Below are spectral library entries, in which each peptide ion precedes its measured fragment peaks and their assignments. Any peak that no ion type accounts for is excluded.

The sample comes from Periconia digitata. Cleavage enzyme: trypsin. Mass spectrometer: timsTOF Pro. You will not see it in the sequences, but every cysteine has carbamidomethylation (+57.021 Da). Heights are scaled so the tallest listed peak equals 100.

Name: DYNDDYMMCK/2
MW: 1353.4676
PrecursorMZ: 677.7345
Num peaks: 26
251.098 15 a2
279.091 4 b2
307.139 9 y2
375.129 4 b3-H2O
393.135 5 b3
438.178 18 y3
508.160 13 b4
530.169 3 y8-NH3 2+
538.685 2 y8 2+
569.219 26 y4
605.171 3 b5-H2O
606.159 8 b5-NH3
623.190 4 b5
732.278 38 y5
768.242 13 b6-H2O
769.229 2 b6-NH3
786.259 7 b6
829.298 3 y6-H2O
847.309 40 y6
917.297 5 b7
944.315 3 y7-H2O
962.341 63 y7
1031.313 2 b8-NH3
1059.350 21 y8-NH3
1076.380 100 y8
1222.408 6 y9-NH3
Confidence in the match: 0.99

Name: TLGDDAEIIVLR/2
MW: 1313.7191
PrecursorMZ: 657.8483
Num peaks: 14
387.186 3 b4
387.265 7 y3
500.351 5 y4
513.282 3 y9-H2O 2+
613.429 8 y5
684.280 3 b7-H2O
742.478 17 y6
813.510 12 y7
928.556 3 y8
1009.519 4 b10-H2O
1082.568 15 y10-H2O
1100.593 100 y10
1213.654 9 y11
1314.708 33 precursor
Confidence in the match: 0.90

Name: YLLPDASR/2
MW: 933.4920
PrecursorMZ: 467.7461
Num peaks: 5
249.156 16 a2
448.210 10 y4
545.262 100 y5
658.349 66 y6
771.432 11 y7
Confidence in the match: 0.95